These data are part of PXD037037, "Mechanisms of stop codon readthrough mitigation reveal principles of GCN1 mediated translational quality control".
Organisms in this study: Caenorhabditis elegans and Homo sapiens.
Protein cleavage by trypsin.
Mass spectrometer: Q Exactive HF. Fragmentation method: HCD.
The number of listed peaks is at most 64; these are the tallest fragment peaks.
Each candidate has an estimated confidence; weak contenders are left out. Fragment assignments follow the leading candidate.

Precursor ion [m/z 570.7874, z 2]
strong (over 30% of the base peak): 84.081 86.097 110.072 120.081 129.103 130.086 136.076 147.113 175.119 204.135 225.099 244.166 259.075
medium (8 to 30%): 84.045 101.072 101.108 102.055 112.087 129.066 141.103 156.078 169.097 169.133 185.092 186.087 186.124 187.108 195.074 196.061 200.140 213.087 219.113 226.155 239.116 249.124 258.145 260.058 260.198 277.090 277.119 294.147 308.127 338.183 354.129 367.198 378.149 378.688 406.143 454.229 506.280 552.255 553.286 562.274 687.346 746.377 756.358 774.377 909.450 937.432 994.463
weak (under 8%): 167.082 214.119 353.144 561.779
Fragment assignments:
84.045 E-H2O immonium
84.081 K-NH3 immonium
101.072 Q immonium
101.108 K immonium
102.055 E immonium
112.087 R-NH3 immonium
129.103 y1-H2O
130.086 y1-NH3
136.076 Y immonium
147.113 y1
186.124 y2-H2O
187.108 y2-NH3
204.135 y2
308.127 int SYG
367.198 y3
378.688 b7-H2O++
454.229 y4
561.779 prec-H2O++
562.274 prec-NH3++
687.346 b6
746.377 a7
756.358 y7
774.377 b7
909.450 a8
937.432 b8
994.463 b9
Putative peptide: RVESSQSYGK 0.99
Modifications: none | Calculated mass: 1139.5571 Da | Matched intensity: 51% | Cleavages seen: 5 of 9 | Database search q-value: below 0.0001 | Measured neutral mass: 1139.560 Da